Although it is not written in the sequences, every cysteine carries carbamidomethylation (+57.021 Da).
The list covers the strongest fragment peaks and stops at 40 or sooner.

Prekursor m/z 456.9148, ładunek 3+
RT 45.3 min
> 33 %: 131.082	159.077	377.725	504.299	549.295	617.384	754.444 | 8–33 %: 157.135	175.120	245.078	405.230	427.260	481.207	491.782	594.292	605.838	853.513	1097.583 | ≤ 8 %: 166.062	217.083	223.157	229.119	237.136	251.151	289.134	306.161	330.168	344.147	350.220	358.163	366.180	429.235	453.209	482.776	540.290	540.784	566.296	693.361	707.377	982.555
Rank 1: SALN[Deamidated]EVHLVVMR - 0.99
Mods: deamidation on N4
Formula: C59H101N17O18S
Theoretical neutral mass: 1367.7231 Da
Intensity explained: 93%
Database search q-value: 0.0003
Measured neutral mass: 1367.723 Da
Residues whose order the peaks leave open: S1-A2
Marked peaks: 175.120: y1 | 306.161: y2 | 405.230: y3 | 504.299: y4 | 617.384: y5 | 754.444: y6 | 377.725: y6^2 | 853.513: y7 | 427.260: y7^2 | 982.555: y8 | 491.782: y8^2 | 1097.583: y9 | 549.295: y9^2 | 605.838: y10^2 | 159.077: b2 | 289.134: y2-NH3 | 482.776: y8-H2O^2 | 540.290: y9-H2O^2 | 540.784: y9-NH3^2 | 131.082: a2 | 217.083: N[Deamidated]E-CO internal | 223.157: HL-CO internal | 229.119: LN[Deamidated] internal | 237.136: VH internal | 245.078: N[Deamidated]E internal | 251.151: HL internal | 344.147: N[Deamidated]EV internal | 350.220: VHL internal | 358.163: LN[Deamidated]E internal | 366.180: EVH internal | 481.207: N[Deamidated]EVH internal

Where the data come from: Proteolysis: trypsin. Tandem mass spectra were obtained on Orbitrap Exploris 480 by means of HCD fragmentation.